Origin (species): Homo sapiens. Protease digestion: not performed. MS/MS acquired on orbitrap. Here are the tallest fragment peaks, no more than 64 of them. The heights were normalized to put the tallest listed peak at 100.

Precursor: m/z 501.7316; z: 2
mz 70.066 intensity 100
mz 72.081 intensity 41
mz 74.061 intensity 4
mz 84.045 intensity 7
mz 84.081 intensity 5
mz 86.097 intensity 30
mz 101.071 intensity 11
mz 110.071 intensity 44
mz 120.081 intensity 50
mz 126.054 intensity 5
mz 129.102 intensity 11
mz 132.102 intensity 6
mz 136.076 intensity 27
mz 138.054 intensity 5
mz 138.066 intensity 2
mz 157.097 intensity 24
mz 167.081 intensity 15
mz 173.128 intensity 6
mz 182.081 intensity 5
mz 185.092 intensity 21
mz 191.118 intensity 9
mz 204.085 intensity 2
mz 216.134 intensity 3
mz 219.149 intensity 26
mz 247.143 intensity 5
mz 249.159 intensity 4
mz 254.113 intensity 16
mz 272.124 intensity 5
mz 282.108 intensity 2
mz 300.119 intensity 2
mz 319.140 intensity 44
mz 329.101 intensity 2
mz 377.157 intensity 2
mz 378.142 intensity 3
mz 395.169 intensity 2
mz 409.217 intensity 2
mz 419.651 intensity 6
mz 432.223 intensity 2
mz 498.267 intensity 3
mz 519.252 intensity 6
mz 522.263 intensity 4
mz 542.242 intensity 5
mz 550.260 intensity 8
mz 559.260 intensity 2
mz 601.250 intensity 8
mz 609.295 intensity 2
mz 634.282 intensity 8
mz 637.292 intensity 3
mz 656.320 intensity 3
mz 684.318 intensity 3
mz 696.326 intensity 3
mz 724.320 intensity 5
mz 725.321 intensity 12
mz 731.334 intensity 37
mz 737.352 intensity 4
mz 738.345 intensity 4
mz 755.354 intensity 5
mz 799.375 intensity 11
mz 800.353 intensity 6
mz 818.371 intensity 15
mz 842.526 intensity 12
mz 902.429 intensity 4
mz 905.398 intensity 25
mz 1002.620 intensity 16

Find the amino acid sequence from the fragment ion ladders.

Taking the precursor at m/z 501.7316 with its charge of 2+, we get a neutral mass of 1001.449 Da.

Reading the y ions from the C-terminus, with water plus a proton (19.018) as the start:
y1 182.081: +163.063 = Y
y2 319.140: +137.059 = H
y3 432.223: +113.083 = L/I
y4 519.252: +87.029 = S
y5 634.282: +115.030 = D
y6 731.334: +97.052 = P
y7 818.371: +87.037 = S
y8 905.398: +87.027 = S
Subtracting the last y ion from MH+: 97.06 = P

Starting from a proton (1.007), the b series reads from the N-terminus:
b2 185.092: +184.085 = a gap consistent with P + S
b3 272.124: +87.032 = S
b ion 684.318: +412.194 = an unresolved gap
Final b -> MH+ less water: 300.13 = a gap consistent with H + Y, or N + W

It matches PSSPDSLHY, which is 1001.445 Da by calculation. Telling L from I takes more than these masses.

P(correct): 99%
Ions assigned:
- 70.066: imm(P)
- 86.097: imm(L/I)
- 110.071: imm(H)
- 136.076: imm(Y)
- 157.097: a2
- 167.081: b2-H2O
- 182.081: y1
- 185.092: b2
- 254.113: b3-H2O
- 272.124: b3
- 282.108: SPD-H2O internal
- 300.119: SPD internal
- 319.140: y2
- 432.223: y3
- 519.252: y4
- 550.260: PDSLH internal
- 634.282: y5
- 656.320: a7
- 684.318: b7
- 731.334: y6
- 800.353: y7-H2O
- 818.371: y7
- 905.398: y8